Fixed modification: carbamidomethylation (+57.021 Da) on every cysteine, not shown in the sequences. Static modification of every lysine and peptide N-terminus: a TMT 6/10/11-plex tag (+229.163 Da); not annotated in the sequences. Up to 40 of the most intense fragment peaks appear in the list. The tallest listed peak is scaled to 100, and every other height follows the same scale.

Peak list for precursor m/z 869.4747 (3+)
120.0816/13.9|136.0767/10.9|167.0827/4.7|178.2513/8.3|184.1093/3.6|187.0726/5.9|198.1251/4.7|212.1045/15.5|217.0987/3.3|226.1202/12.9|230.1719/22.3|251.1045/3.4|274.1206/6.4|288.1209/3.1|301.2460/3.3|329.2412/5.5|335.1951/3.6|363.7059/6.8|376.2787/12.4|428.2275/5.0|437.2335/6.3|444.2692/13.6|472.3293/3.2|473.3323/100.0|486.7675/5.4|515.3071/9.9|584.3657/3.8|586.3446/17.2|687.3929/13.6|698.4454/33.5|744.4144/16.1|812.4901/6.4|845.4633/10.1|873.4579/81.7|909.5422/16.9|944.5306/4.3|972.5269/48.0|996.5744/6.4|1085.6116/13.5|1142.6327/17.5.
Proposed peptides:
1) VDAATGEVLGFSAYSPNPQPK | near certain
Modified residues: only the fixed ones
Monoisotopic mass: 2605.3794 Da
Protein match: Propeptide PepSY amd peptidase M4 (Dhaf_1316, B8G254)
Location: 390-410
Taxon: Desulfitobacterium hafniense
Order taken from the database: F11-Y14, P18-Q19
Assigned peaks:
m/z 376.2787: y1
m/z 473.3323: y2
m/z 698.4454: y4
m/z 812.4901: y5
m/z 909.5422: y6
m/z 996.5744: y7
m/z 329.2412: b1
m/z 444.2692: b2
m/z 515.3071: b3
m/z 586.3446: b4
m/z 687.3929: b5
m/z 744.4144: b6
m/z 873.4579: b7
m/z 972.5269: b8
m/z 1085.6116: b9
m/z 1142.6327: b10
m/z 584.3657: y3-17
m/z 301.2460: a1
m/z 845.4633: a7
m/z 944.5306: a8
m/z 184.1093: int. PN-28
m/z 187.0726: int. DA
m/z 198.1251: int. PQ-28
m/z 212.1045: int. PN
m/z 226.1202: int. PQ
m/z 251.1045: int. YS
m/z 288.1209: int. TGE
m/z 120.0816: imm. F
m/z 136.0767: imm. Y
m/z 230.1719: tag ion

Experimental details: The sample was taken from Desulfitobacterium hafniense DCB-2. The sample: strain: DCB-2; material: cells; extract: OFF-Gel peptide fraction; fraction: 01. Protein cleavage by trypsin. Peptides were fragmented with HCD and the spectra were recorded on Orbitrap Fusion Lumos.